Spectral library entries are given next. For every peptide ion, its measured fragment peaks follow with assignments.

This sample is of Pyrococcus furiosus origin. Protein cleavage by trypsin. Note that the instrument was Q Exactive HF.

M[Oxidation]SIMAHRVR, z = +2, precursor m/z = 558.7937
129.103 7
161.774 3
163.004 3
175.119 22 y1
199.181 8
206.770 36
235.076 3 b2
242.053 3
266.149 4
274.192 3 y2
284.161 3 b3-CH4SO
303.531 4
348.160 3 b3
362.252 3
376.704 4 y6-NH3^2
433.246 4 y7-NH3^2
485.271 4 y8^2
489.265 3
513.278 13
518.283 5
526.793 100 prec-CH4SO^2
530.563 3
574.572 3
621.357 8 y5-NH3
724.792 7
752.402 4 y6-NH3
779.407 4
781.327 3
Assignment confidence: 0.99

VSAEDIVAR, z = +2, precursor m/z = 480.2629
120.081 42
129.102 65
131.081 10
147.113 11
158.117 20
159.105 52
169.098 13 b2-H2O
173.110 12
175.119 31 y1
177.032 5
187.108 14 b2
190.134 5
201.123 10
206.720 100
210.025 30
240.135 11 b3-H2O
241.997 19
257.194 5
274.186 6
275.207 10
279.134 52
280.137 82
312.917 5
345.226 15 y3
358.155 7
400.240 6
458.308 41 y4
489.335 17
573.335 36 y5
702.373 31 y6
773.413 41 y7
796.166 5
860.446 63 y8
861.436 10
Assignment confidence: 0.99

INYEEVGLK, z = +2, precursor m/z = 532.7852
110.071 9
120.082 13
129.102 24 y1-H2O
130.086 8 y1-NH3
136.076 16 immonium Y
147.113 7 y1
152.070 23
165.054 6
183.113 9
193.294 6
200.140 10 a2
201.124 7
206.591 100
218.149 7
228.135 16 b2
239.095 7
251.102 28
279.099 9
317.218 13 y3
335.507 8
389.268 10
390.269 21
416.288 21 y4
444.245 11
545.333 14 y5
674.371 10 y6
682.727 7
699.123 7
837.434 26 y7
951.486 10 y8
Assignment confidence: 0.99

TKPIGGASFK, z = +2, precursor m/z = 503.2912
111.472 2
129.102 100 y1-H2O
130.096 8
149.045 2
150.055 3
166.160 2
167.056 5
183.149 14
206.640 31
212.140 3 b2-H2O
230.149 4 b2
294.182 3 y2
299.062 18
344.977 4
381.218 2 y3
385.269 5
388.718 7 y8^2
431.367 2
465.242 3
467.348 16
483.261 3
545.310 2
566.293 22 y6
679.375 5 y7
776.431 31 y8
793.976 2
922.770 3
Assignment confidence: 0.99

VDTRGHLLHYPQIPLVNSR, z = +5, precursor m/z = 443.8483
110.072 18 immonium H
112.087 4 immonium R-NH3
115.087 13
120.081 7
123.117 24
136.075 13 immonium Y
158.092 9 y1-NH3
175.119 33 y1
183.148 10
185.165 100
198.124 3
202.102 18
204.122 5
206.491 33
211.143 4
213.160 30
215.138 5
226.118 25
232.140 4
243.134 5
244.154 87
245.124 4 y2-NH3
262.151 12 y2
312.154 4
342.173 17
345.224 3
358.181 4 y3-H2O
359.112 28
376.194 95 y3
387.161 7
389.181 5 int(YPQ)
432.257 19
436.238 16
458.236 6 y4-NH3
463.916 16
464.251 17
473.249 23 b12^3
475.262 51 y4
489.765 3
501.286 12
515.282 41 b9^2
545.340 37
582.816 13
588.335 8
596.813 40 b10^2
602.324 13
645.346 5 b11^2
645.845 6 b11^2+i
653.857 11
656.372 7
674.381 100
695.371 10
709.370 57 b12^2
709.872 68 b12^2+i
751.915 9
752.413 12
765.907 13 b13^2
766.413 17 b13^2+i
787.466 11
892.499 14 b8
1029.564 4 b9
1030.550 3
1192.624 4 b10
1193.616 4
Assignment confidence: 0.99